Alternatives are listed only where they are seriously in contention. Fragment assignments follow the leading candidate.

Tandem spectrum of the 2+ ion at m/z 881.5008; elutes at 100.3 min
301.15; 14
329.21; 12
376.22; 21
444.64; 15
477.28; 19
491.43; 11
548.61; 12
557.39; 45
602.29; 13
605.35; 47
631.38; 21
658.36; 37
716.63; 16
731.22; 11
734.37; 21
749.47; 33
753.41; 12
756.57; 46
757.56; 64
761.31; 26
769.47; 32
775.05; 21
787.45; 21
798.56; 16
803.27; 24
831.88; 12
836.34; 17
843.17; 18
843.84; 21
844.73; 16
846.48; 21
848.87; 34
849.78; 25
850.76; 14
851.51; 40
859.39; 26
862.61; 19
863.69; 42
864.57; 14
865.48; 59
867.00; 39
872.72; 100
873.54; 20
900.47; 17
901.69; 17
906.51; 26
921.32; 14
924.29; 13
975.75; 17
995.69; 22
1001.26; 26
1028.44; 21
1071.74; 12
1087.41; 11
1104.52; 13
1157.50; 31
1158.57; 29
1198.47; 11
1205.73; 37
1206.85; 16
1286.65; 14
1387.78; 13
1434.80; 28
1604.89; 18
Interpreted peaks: prec-H2O^2+ 872.72 | y_4 605.35 | b_3 557.39 | y_9 1205.73 | b_4 658.36 | b_5-H2O 769.47 | b_8 1157.50 | b_5 787.45 | b_7 1028.44 | y_1 376.22 | y_5 734.37 | y_6 862.61 | y_2 477.28 | b_6 900.47 | y_7 975.75 | y_9 isotope 1206.85 | a_1 301.15 | y_8 1104.52 | b_1 329.21
Potential peptides:
* (tmt)-VVETELQEGATK(tmt) - 99%
PTMs: a TMT 6/10/11-plex tag on the N-terminus and a TMT 6/10/11-plex tag on K12
Chemical formula: C71[13C]8H134N16[15N]2O26
Explained intensity: 35%
Bond coverage: 9 of 11
From protein: Biorientation of chromosomes in cell division protein 1-like 1 (BOD1L1, Q8NFC6)
Location: 923-934
Taxon: Homo sapiens
Precursor neutral mass: 1760.987 Da
Order not fixed by the main ion series: V2-E3, G9-A10

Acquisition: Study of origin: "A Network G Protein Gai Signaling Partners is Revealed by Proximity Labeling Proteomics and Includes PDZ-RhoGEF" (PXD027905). The sample derives from Homo sapiens. Peptides were produced with trypsin as the protease. Mass spectrometer Orbitrap Fusion, fragmentation CID. Low-resolution MS/MS; allow 0.5 m/z on fragment masses.